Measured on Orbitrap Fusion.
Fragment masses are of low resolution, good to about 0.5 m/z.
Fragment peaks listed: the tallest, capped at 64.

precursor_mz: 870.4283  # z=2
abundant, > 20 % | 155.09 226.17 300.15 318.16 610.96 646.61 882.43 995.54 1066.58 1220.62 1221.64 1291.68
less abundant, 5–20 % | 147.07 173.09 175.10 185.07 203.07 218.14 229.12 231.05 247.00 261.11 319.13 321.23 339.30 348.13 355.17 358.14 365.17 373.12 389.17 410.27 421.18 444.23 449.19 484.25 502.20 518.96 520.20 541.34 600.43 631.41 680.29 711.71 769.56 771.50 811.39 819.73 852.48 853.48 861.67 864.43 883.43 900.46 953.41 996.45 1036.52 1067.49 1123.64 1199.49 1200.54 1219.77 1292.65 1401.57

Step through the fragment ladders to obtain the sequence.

Precursor m/z 870.4283 at 2+ works out to 1738.842 Da neutral mass.

y series, C-terminal end first, starting from the mass of water plus a proton (19.018):
y ion 155.09: +136.07 = residues left unassigned
y ion 226.17: +71.08 = A
y ion 339.30: +113.13 = L/I
y ion 410.27: +70.97 = A
y ion 541.34: +131.07 = M
y ion 771.50: +230.16 = perhaps D + D, or E + T, or M + V (order unknown)
y ion 900.46: +128.96 = E
y ion 1036.52: +136.06 = residues left unassigned
y ion 1123.64: +87.12 = S
y ion 1220.62: +96.98 = P
y ion 1291.68: +71.06 = A
What remains between the final y ion and the whole peptide (MH+)? 448.17 = residues left unassigned

From a start of one proton (1.007), the b ions read from the N-terminal end:
b2 203.07: +202.06 = perhaps A + M, or D + S, or T + T (order unknown)
b3 318.16: +115.09 = D
b4 449.19: +131.03 = M
b5 520.20: +71.01 = A
b ion 1199.49: +679.29 = residues left unassigned
b ion 1401.57: +202.08 = perhaps A + M, or D + S, or T + T (order unknown)
Whole peptide (MH+, less water) minus the last b ion: 320.27 = tentatively C(+57.02) + C(+57.02)

Combined: (202.06 Da)DMAPS(136.06 Da)E(230.16 Da)MALA(136.07 Da). These steps give only the mass of each gap. I and L are not distinguished.

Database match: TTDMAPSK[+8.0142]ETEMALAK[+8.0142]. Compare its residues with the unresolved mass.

TT weighs 202.095, for the gap of 202.06.
K[+8.0142] weighs 136.109, for the gap of 136.06.
TE weighs 230.090, for the gap of 230.16.
K[+8.0142] weighs 136.109, for the gap of 136.07.
Whole peptide: calculated 1738.845 Da, measured 1738.842.

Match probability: 0.99
Fragment matches: 1220.62 y11; 318.16 b3; 1221.64 y11 13C; 610.96 y11 2+; 882.43 y8-H2O; 226.17 y2; 300.15 b3-H2O; 155.09 y1; 1291.68 y12; 646.61 y12 2+; 203.07 b2; 185.07 b2-H2O; 321.23 y3-H2O; 900.46 y8; 861.67 precursor-H2O 2+; 1123.64 y10; 1199.49 b11; 520.20 b5; 771.50 y7; 502.20 b5-H2O; 449.19 b4; 339.30 y3; 175.10 a2; 769.56 y14 2+; 541.34 y5; 1292.65 y12 13C; 1401.57 b13; 421.18 a4; 410.27 y4; 600.43 b11 2+; 518.96 y9 2+; 1036.52 y9; 1200.54 b11 13C; 819.73 y15 2+